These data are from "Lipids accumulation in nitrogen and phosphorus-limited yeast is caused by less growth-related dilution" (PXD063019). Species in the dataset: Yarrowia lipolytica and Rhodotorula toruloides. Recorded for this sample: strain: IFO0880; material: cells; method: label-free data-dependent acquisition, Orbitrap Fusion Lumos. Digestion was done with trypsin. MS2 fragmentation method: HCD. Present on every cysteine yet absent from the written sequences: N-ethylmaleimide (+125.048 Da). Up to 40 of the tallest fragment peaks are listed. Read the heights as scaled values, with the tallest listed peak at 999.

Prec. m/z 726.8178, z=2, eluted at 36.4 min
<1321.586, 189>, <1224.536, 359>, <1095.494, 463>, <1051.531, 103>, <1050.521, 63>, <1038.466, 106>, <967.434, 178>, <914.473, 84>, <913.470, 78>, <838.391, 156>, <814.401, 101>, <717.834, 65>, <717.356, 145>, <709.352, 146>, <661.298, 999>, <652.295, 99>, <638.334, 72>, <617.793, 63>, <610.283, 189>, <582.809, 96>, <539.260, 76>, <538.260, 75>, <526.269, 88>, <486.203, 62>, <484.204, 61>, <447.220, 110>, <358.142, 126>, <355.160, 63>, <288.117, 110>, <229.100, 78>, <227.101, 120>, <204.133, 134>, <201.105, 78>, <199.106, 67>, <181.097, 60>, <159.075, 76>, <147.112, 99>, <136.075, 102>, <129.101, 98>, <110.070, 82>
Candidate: MPEGAEEVYNEGK
Confidence: near certain, 99%
Lower-ranked matches: none in contention
Intensity explained: 74%; Bonds covered: 11 of 12; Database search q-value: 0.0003; Observed mass: 1451.621 Da; Residues whose order the peaks leave open: N10-E11
What each peak is: y1 = 147.112 | y2 = 204.133 | y4 = 447.220 | y5 = 610.283 | y6 = 709.352 | y7 = 838.391 | y8 = 967.434 | y9 = 1038.466 | y10 = 1095.494 | y11 = 1224.536 | y12 = 1321.586 | y12(2+) = 661.298 | b2 = 229.100 | b3 = 358.142 | b5 = 486.203 | y1-H2O = 129.101 | y12-H2O(2+) = 652.295 | a2 = 201.105 | int(PE-CO) = 199.106 | int(PE) = 227.101 | int(PEGA) = 355.160 | int(PEGAE) = 484.204 | immonium Y = 136.075